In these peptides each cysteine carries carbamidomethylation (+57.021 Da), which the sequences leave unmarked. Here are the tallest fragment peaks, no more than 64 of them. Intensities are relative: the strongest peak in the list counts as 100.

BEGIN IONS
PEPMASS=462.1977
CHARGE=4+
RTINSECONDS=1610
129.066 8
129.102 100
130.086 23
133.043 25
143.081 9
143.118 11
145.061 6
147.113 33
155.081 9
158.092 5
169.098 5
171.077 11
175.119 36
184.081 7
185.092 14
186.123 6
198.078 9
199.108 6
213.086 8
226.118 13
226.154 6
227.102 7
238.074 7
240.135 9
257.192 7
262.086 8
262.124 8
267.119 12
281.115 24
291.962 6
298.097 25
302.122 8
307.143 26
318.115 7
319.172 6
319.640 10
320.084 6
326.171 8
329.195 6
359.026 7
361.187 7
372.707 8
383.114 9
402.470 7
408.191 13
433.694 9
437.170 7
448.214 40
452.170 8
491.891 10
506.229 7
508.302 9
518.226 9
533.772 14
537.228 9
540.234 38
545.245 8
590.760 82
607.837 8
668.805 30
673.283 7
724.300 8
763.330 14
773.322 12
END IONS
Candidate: DPCHGVTCRPQ(deam)ETCK
Confidence in the match: 99%
Next best: none
Chemical formula: C72H116N24O27S3 | Share of listed intensity explained: 47% | Bonds covered: 10 of 14 | Organism: Homo sapiens
What each peak is: y1 at 147.113, y2 at 307.143, y3 at 408.191, y4 at 537.228, y6 at 763.330, y8 2+ at 540.234, y11 2+ at 668.805, y12 3+ at 491.891, b2 at 213.086, b10 2+ at 590.760, y1-H2O at 129.102, y1-NH3 at 130.086, a2 at 185.092, int. PCHG at 452.170, immonium C(cam) at 133.043

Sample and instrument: Sample species: Homo sapiens. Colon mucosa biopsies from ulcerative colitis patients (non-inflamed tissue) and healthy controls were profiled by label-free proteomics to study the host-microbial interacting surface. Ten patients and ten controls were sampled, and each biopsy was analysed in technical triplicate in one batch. Sample details: material: colon mucosa biopsy (sigmoid); clinical group: healthy control; method: nanoLC C18, Q Exactive Plus, positive DDA, label-free. Proteins were cut into peptides with trypsin. Fragmented by HCD.